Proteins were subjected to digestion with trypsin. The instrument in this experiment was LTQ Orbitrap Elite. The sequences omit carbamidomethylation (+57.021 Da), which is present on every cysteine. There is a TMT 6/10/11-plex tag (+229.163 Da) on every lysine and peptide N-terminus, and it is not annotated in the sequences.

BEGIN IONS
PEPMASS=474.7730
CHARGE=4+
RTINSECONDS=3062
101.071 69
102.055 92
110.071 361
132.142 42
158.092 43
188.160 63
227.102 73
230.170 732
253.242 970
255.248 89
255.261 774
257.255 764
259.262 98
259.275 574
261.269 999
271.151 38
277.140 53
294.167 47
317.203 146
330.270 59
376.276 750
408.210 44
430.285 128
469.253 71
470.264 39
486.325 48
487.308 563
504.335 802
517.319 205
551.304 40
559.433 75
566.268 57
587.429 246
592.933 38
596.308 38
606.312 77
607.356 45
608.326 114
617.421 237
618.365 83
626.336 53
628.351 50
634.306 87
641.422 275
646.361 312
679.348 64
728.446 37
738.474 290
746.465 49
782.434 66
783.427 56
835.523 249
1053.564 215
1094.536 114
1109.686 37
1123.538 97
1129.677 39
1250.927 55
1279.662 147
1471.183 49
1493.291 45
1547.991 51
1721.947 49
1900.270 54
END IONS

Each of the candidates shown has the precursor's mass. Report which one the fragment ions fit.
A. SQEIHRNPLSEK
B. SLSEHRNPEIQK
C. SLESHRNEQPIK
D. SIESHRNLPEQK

Answer: B
Count the b and y ions that match: 2 for A, 12 for B, 7 for C and 8 for D.

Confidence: firm, 99%
Explained peaks:
* 101.071 = immonium Q
* 102.055 = immonium E
* 110.071 = immonium H
* 230.170 = whole tag
* 317.203 = b1
* 376.276 = y1
* 408.210 = int(HRN)
* 430.285 = b2
* 470.264 = b6++
* 486.325 = y2-H2O
* 487.308 = y2-NH3
* 504.335 = y2
* 517.319 = b3
* 617.421 = y3
* 618.365 = a4
* 628.351 = b4-H2O
* 646.361 = b4
* 728.446 = y4-H2O
* 746.465 = y4
* 783.427 = b5
* 1053.564 = b7
* 1279.662 = b9